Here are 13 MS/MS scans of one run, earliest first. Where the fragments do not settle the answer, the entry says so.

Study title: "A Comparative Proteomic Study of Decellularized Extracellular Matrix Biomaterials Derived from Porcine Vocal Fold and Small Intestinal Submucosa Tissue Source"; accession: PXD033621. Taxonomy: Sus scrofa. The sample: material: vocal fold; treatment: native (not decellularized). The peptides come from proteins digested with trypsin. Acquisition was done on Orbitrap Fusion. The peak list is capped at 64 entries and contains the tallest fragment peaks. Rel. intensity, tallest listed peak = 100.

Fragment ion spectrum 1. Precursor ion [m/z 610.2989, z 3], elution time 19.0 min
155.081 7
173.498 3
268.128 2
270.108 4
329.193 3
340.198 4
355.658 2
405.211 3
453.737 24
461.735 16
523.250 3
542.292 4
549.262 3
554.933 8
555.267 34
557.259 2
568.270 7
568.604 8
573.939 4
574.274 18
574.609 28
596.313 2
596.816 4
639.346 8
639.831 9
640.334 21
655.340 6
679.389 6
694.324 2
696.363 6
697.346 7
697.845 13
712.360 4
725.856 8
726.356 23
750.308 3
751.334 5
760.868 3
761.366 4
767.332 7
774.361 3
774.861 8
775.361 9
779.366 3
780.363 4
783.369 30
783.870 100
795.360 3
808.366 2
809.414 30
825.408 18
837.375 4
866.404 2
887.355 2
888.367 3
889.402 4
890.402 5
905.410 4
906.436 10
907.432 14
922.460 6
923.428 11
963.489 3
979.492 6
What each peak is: nothing assigned
Peptide matches: no reliable match

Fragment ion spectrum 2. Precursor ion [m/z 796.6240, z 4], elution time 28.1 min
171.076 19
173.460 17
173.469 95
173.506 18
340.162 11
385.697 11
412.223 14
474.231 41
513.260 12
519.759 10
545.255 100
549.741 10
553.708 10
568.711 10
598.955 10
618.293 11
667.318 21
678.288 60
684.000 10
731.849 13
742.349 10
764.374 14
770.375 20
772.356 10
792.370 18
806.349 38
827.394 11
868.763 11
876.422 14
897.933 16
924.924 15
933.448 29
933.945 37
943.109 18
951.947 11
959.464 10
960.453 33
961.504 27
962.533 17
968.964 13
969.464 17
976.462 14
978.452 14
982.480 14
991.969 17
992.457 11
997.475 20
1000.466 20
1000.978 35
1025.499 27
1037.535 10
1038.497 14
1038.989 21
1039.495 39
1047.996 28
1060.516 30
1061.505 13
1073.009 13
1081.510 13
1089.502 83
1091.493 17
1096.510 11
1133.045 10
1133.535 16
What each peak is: nothing assigned
Peptide matches: no peptide assigned

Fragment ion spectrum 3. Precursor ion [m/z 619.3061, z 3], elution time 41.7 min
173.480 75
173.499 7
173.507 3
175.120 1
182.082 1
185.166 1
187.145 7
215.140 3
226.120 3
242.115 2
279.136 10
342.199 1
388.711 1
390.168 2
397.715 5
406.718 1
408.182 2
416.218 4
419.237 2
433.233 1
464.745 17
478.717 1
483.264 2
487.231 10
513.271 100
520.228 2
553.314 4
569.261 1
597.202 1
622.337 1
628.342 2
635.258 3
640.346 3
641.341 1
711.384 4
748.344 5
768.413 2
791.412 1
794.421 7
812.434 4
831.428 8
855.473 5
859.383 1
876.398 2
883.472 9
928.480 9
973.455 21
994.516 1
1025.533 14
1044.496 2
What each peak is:
- 973.455: y(8)
- 487.231: y(8)++
- 883.472: b(9)
- 794.421: b(8)-H2O
- 397.715: b(8)-H2O++
- 748.344: y(6)
- 855.473: a(9)
- 711.384: b(7)
- 553.314: b(5)
- 812.434: b(8)
- 640.346: b(6)
- 635.258: y(5)
- 876.398: y(7)
- 520.228: y(4)
- 1044.496: y(9)
- 478.717: y(8)-NH3++
- 859.383: y(7)-NH3
- 433.233: b(9)-H2O++
- 622.337: b(6)-H2O
- 406.718: b(8)++
- 569.261: internal PQLDD
Peptide matches:
  DRAPLSATAPQLDDEEK: 0.99
Formula: C77H126N22O31; Calculated mass: 1854.8959 Da; Mass error: +0.3 ppm; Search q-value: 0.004

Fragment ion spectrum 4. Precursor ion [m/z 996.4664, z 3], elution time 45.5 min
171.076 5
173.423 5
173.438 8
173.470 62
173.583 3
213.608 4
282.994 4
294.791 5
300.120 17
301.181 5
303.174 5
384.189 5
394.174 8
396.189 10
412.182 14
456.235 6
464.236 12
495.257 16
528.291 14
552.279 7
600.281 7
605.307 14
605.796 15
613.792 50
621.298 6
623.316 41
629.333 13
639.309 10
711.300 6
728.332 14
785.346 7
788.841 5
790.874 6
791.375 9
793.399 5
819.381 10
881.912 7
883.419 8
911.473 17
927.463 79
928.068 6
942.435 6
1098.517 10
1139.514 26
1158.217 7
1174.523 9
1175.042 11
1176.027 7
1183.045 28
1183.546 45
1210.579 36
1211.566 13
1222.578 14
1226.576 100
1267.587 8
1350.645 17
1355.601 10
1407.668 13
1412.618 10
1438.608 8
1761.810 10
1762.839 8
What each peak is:
- 1226.576: y(13)
- 927.463: y(10)
- 613.792: y(13)++
- 1183.546: y(25)++ M+1
- 623.316: b(8)
- 1183.045: y(25)++
- 1350.645: b(15)
- 300.120: internal GEP[+15.9949]
- 495.257: b(6)
- 605.307: b(8)-H2O
- 528.291: y(6)
- 1222.578: b(14)
- 1407.668: b(16)
- 629.333: y(7)
- 464.236: y(10)++
- 1355.601: y(14)
- 1761.810: b(20)
- 396.189: b(5)
- 819.381: y(18)++
- 791.375: y(17)++ M+1
- 1174.523: y(25)-NH3++
- 883.419: y(19)++
- 552.279: b(7)
- 600.281: internal P[+15.9949]GPQGF
- 790.874: y(17)++
- 303.174: y(3)
- 171.076: internal P[+15.9949]G
- 384.189: internal QTGP
Peptide matches:
  GPP[+15.9949]GAVGAP[+15.9949]GPQGFQGPAGEP[+15.9949]GEP[+15.9949]GQTGPAGAR: 0.30
  GP[+15.9949]PGAVGAP[+15.9949]GPQGFQGPAGEP[+15.9949]GEP[+15.9949]GQTGPAGAR: 0.05
The doubt is over which residue is modified.

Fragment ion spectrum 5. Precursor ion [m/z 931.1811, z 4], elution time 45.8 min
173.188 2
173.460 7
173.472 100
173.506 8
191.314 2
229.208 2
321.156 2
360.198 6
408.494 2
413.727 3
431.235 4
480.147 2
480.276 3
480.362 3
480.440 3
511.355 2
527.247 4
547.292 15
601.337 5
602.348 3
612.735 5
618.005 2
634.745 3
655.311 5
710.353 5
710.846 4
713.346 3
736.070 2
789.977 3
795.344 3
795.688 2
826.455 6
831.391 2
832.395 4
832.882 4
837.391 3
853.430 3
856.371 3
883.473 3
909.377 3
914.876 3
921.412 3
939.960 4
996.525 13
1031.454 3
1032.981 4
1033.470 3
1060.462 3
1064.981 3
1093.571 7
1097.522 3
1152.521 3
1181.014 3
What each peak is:
- 547.292: y(11)++
- 996.525: y(10)
- 1093.571: y(11)
- 360.198: y(3)
- 826.455: y(8)
- 655.311: b(7)
- 601.337: y(6)
- 710.353: y(15)++
- 832.395: b(18)++
- 527.247: b(6)
- 431.235: y(4)
- 1033.470: b(12)-NH3
- 883.473: y(9)
- 1031.454: b(22)++
- 413.727: y(8)++
Peptide matches:
  AGDP[+15.9949]GLQGPAGP[+15.9949]P[+15.9949]GEKGEPGEDGPSGPDGPP[+15.9949]GPQGLAGQR: 0.10
  AGDP[+15.9949]GLQGP[+15.9949]AGPP[+15.9949]GEKGEPGEDGPSGPDGPP[+15.9949]GPQGLAGQR: 0.10
  AGDP[+15.9949]GLQGPAGP[+15.9949]PGEKGEP[+15.9949]GEDGPSGPDGPP[+15.9949]GPQGLAGQR: 0.05
  AGDP[+15.9949]GLQGP[+15.9949]AGPPGEKGEP[+15.9949]GEDGPSGPDGPP[+15.9949]GPQGLAGQR: 0.05
The doubt is over which residue is modified.

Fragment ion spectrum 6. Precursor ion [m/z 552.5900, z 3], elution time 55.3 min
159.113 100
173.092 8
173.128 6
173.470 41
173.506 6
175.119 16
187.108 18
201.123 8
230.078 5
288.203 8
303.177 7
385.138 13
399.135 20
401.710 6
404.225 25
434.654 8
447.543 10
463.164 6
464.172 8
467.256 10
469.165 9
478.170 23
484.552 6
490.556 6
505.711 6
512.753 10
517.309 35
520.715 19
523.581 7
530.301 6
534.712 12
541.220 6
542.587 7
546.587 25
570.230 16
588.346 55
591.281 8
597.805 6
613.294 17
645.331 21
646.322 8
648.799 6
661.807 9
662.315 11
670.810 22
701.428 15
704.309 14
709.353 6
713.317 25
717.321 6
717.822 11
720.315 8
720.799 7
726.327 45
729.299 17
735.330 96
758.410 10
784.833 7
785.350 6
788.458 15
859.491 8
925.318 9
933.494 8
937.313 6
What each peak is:
- 159.113: a(2)
- 735.330: y(13)++
- 588.346: y(5)
- 726.327: y(13)-H2O++
- 517.309: y(4)
- 404.225: y(3)
- 546.587: precursor-H2O+++
- 670.810: y(12)++
- 187.108: b(2)
- 613.294: y(11)++
- 175.119: y(1)
- 701.428: y(6)
- 788.458: y(7)
- 662.315: y(12)-H2O++ M+1
- 447.543: y(12)+++
- 661.807: y(12)-H2O++
- 201.123: internal SL
- 859.491: y(8)
- 303.177: y(2)
- 523.581: y(14)+++
- 490.556: y(13)+++
- 173.128: internal SL-CO
- 937.313: b(9)-H2O
Peptide matches:
  SVEDAQEASLALTQR with a calcium ion in place of two protons (+37.947 Da); the site is not settled: 0.90

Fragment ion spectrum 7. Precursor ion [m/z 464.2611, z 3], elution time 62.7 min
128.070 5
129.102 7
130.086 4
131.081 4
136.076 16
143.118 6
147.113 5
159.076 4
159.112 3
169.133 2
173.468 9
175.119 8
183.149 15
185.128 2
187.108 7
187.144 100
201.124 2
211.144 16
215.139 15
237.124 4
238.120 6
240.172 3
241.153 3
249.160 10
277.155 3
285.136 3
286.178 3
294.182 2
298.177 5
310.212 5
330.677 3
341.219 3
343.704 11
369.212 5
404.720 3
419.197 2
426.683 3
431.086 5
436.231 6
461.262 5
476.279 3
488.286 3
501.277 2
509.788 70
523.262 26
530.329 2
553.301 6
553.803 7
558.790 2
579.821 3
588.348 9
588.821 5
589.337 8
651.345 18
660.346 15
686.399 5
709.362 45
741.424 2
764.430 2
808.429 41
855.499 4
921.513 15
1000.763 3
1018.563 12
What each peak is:
- 187.144: a(2)
- 509.788: y(8)++
- 709.362: y(5)
- 808.429: y(6)
- 523.262: y(4)
- 211.144: internal PL
- 921.513: y(7)
- 183.149: internal PL-CO
- 215.139: b(2)
- 1018.563: y(8)
- 175.119: y(1)
- 553.803: y(9)++ M+1
- 553.301: y(9)++
- 436.231: y(3)
- 369.212: internal LASP
- 461.262: y(7)++
- 310.212: internal PLV
- 588.821: y(10)++
- 298.177: internal SPL
- 159.076: internal AS
- 131.081: internal AS-CO
- 286.178: b(3)
- 579.821: y(10)-H2O++
- 404.720: y(6)++
- 185.128: internal LA
- 501.277: y(8)-NH3++
- 419.197: y(3)-NH3
Peptide matches:
  TLASPLVK[+58.0055]SFNR: 0.75

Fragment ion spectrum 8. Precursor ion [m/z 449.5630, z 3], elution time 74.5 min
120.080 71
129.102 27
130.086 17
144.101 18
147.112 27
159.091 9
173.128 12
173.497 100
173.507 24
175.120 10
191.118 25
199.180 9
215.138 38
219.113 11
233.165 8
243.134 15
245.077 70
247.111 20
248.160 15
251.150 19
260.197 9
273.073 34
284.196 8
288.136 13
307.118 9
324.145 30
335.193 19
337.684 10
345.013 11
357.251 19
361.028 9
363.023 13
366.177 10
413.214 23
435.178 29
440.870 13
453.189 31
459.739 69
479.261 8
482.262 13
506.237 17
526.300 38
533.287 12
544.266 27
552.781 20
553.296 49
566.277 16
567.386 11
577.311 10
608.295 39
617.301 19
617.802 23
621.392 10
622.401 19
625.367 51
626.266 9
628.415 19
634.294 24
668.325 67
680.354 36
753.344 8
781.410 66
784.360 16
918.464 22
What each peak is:
- 120.080: imm(F)
- 459.739: y(8)++
- 668.325: y(6)
- 781.410: y(7)
- 553.296: y(5)
- 608.295: y(10)-H2O++
- 215.138: a(2)
- 453.189: internal EWH
- 435.178: internal EWH-H2O
- 129.102: y(1)-H2O
- 147.112: y(1)
- 544.266: y(9)-NH3++
- 617.802: y(10)++ M+1
- 918.464: y(8)
- 552.781: y(9)++
- 617.301: y(10)++
- 335.193: y(3)
- 130.086: y(1)-NH3
- 566.277: b(4)
- 248.160: y(2)
- 243.134: b(2)
- 482.262: y(4)
- 366.177: internal HLN[+0.9840]
- 159.091: y(3)-H2O++
Peptide matches:
  IEWHLN[+0.9840]AFSTK: 0.99
Formula: C63H91N15O18; Calculated mass: 1345.6667 Da; Mass error: +0.4 ppm; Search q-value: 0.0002

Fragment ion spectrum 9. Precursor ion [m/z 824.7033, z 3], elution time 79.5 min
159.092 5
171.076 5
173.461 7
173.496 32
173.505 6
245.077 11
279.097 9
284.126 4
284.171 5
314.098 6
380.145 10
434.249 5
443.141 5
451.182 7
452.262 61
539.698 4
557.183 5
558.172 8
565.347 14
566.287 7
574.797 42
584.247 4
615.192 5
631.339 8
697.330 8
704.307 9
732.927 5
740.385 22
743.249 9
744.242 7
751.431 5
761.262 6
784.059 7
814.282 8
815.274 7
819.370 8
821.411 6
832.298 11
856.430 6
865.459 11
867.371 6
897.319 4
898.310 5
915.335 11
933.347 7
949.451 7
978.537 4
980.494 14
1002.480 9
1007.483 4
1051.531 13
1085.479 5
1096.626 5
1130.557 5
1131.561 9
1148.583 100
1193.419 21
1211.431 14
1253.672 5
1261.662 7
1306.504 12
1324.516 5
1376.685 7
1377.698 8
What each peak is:
- 1148.583: y(10)
- 452.262: y(4)
- 574.797: y(10)++
- 1193.419: b(11)-H2O
- 1211.431: b(11)
- 980.494: y(8)
- 565.347: y(5)
- 1051.531: y(9)
- 1306.504: b(12)-H2O
- 865.459: y(7)
- 915.335: b(9)-H2O
- 832.298: b(8)
- 245.077: internal DE
- 380.145: internal TYD
- 279.097: internal YD
- 743.249: b(7)-H2O
- 1131.561: y(10)-NH3
- 558.172: b(5)-NH3
- 1377.698: y(12) M+1
- 697.330: internal PADNWL
- 814.282: b(8)-H2O
- 631.339: y(11)++
- 1261.662: y(11)
- 949.451: y(17)++
- 451.182: internal ATYD
- 744.242: b(7)-NH3
- 933.347: b(9)
- 566.287: y(10)-NH3++
- 1376.685: y(12)
- 815.274: b(8)-NH3
- 856.430: y(15)++
- 761.262: b(7)
- 314.098: b(3)-NH3
- 751.431: y(6)
- 443.141: b(4)-NH3
- 284.171: y(2)
- 1130.557: y(10)-H2O
- 434.249: y(4)-H2O
- 557.183: b(5)-H2O
- 159.092: imm(W)
- 1324.516: b(12)
- 615.192: b(6)-NH3
- 284.126: internal PAD
- 584.247: internal PADNW
Peptide matches:
  QSDEN[+0.9840]GEATYDLPADNWLPAHK: 0.90
Formula: C107H154N28O40; Calculated mass: 2471.0877 Da; Mass error: +0.1 ppm; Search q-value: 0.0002

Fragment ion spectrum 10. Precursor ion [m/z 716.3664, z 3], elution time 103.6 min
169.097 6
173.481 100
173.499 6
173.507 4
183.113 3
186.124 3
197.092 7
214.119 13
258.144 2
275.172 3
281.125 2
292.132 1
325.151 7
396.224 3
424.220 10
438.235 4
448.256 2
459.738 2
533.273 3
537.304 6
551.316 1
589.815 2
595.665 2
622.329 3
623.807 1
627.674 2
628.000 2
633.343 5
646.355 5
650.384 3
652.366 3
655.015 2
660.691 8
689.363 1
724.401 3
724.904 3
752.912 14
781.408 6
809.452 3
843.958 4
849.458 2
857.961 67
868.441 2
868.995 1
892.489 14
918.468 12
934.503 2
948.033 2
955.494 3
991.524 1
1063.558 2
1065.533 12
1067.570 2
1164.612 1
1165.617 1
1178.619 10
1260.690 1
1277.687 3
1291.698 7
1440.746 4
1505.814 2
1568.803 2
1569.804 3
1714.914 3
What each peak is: nothing assigned
Peptide matches: no confident match

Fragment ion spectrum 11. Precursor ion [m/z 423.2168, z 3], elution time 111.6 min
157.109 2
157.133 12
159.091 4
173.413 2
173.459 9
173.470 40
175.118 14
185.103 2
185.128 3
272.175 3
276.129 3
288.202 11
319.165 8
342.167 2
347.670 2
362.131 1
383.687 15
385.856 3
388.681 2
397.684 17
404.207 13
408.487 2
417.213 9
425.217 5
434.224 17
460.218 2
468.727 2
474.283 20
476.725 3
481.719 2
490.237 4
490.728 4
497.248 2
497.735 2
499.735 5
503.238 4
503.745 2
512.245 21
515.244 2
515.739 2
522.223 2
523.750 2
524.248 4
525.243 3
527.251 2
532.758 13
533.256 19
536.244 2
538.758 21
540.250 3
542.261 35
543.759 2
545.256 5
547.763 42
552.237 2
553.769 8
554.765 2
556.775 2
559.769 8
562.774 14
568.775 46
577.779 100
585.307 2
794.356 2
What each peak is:
- 577.779: y(9)++
- 568.775: y(9)-H2O++
- 542.261: y(8)++
- 474.283: y(3)
- 533.256: y(8)-H2O++
- 434.224: y(6)++
- 175.118: y(1)
- 157.133: a(2)
- 288.202: y(2)
- 417.213: precursor-H2O+++
- 425.217: y(6)-H2O++
- 490.237: y(7)-NH3++
- 159.091: imm(W)
- 185.128: b(2)
- 794.356: b(7)
- 157.109: y(1)-H2O
Peptide matches:
  LASELLEWIR with a calcium ion in place of two protons (+37.947 Da); the site is not settled: 0.90

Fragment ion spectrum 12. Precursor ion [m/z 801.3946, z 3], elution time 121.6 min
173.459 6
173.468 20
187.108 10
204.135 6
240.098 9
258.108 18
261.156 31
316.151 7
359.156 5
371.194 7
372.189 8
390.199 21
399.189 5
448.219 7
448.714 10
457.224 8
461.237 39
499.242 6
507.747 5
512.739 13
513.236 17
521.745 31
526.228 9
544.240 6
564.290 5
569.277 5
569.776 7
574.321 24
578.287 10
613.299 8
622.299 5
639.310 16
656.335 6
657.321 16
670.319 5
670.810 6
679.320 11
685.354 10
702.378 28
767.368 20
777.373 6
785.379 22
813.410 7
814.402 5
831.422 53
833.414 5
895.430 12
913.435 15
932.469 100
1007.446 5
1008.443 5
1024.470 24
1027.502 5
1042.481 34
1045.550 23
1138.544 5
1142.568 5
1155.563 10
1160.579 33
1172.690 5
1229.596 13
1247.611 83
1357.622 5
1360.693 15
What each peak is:
- 932.469: y(9)
- 1247.611: y(12)
- 831.422: y(8)
- 461.237: y(5)
- 1042.481: b(8)
- 1160.579: y(11)
- 521.745: b(8)++
- 261.156: y(3)
- 702.378: y(7)
- 574.321: y(6)
- 1024.470: b(8)-H2O
- 1045.550: y(10)
- 785.379: b(6)
- 390.199: y(4)
- 767.368: b(6)-H2O
- 258.108: internal QE
- 513.236: b(8)-NH3++
- 657.321: b(5)
- 639.310: b(5)-H2O
- 1360.693: y(13)
- 913.435: b(7)
- 512.739: b(8)-H2O++
- 1229.596: y(12)-H2O
- 895.430: b(7)-H2O
- 679.320: b(11)++
- 685.354: y(7)-NH3
- 187.108: y(2)-NH3
- 578.287: b(9)++
- 448.714: b(7)-NH3++
- 1155.563: b(9)
- 526.228: b(4)-H2O
- 240.098: internal QE-H2O
- 372.189: y(4)-H2O
- 457.224: b(7)++
- 371.194: internal QEI
- 448.219: b(7)-H2O++
- 316.151: internal ISD
- 813.410: y(8)-H2O
- 569.776: b(9)-NH3++
- 204.135: y(2)
- 777.373: b(13)-H2O++
- 544.240: b(4)
- 1138.544: b(9)-NH3
- 1142.568: y(11)-H2O
- 814.402: y(8)-NH3
- 1357.622: b(11)
- 569.277: b(9)-H2O++
- 359.156: internal TEQ
Peptide matches:
  ENK[+58.0055]NLQQEISDLTEQIAEGGK: 0.70

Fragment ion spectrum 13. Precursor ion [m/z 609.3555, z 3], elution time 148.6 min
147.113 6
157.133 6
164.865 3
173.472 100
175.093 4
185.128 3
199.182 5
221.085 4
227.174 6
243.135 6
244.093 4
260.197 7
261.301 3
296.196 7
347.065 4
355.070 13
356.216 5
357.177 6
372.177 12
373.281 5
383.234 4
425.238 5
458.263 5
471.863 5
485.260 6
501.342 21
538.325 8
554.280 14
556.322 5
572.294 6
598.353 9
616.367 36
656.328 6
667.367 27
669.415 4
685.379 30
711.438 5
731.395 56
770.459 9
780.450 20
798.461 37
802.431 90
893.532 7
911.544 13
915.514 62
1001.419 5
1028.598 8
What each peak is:
- 802.431: y(7)
- 915.514: y(8)
- 731.395: y(6)
- 798.461: b(7)
- 616.367: y(5)
- 685.379: b(6)
- 667.367: b(6)-H2O
- 501.342: y(4)
- 780.450: b(7)-H2O
- 911.544: b(8)
- 372.177: internal LEE
- 538.325: b(5)-H2O
- 1028.598: y(9)
- 260.197: y(2)
- 296.196: b(3)-H2O
- 893.532: b(8)-H2O
- 157.133: internal LA-CO
- 485.260: internal LLEE
- 357.177: internal N[+0.9840]QL
- 147.113: y(1)
- 227.174: internal LL
- 243.135: internal LE
- 356.216: internal LLE
- 373.281: y(3)
- 199.182: internal LL-CO
- 458.263: y(8)++
- 244.093: internal N[+0.9840]Q
- 185.128: internal LA
Peptide matches:
  LSLLEELILADN[+0.9840]QLLK: 0.98
Formula: C83H144N18O27; Calculated mass: 1825.0448 Da; Mass error: -0.1 ppm; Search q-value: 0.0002